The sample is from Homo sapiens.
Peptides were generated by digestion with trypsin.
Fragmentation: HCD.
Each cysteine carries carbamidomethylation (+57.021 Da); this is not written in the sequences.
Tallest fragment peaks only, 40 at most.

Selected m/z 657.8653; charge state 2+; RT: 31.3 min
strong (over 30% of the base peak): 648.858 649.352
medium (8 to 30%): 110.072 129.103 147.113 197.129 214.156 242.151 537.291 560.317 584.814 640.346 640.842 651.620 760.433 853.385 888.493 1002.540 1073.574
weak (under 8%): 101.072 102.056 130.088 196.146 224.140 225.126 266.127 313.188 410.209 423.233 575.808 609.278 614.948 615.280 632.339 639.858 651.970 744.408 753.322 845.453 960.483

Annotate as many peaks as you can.
mz,ion
147.113,y1
560.317,y5
760.433,y7
888.493,y8
1002.540,y9
1073.574,y10
537.291,y10^2+
242.151,b2
313.188,b3
584.814,b11^2+
129.103,y1-H2O
130.088,y1-NH3
224.140,b2-H2O
225.126,b2-NH3
410.209,b4-NH3
575.808,b11-H2O^2+
101.072,a1
214.156,a2
648.858,precursor-H2O^2+
649.352,precursor-NH3^2+
102.056,imm(E)

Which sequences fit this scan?
QLANQTVGRAEK
Posterior probability: 0.99

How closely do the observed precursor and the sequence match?
The expected m/z is 657.8599, making the error +8.3 ppm.

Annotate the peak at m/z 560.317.
Ion y5 is the peak at m/z 560.317: the last 5 residues (GRAEK), charge 1+.

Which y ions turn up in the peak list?
y1, y5, y7, y8, y9 and y10.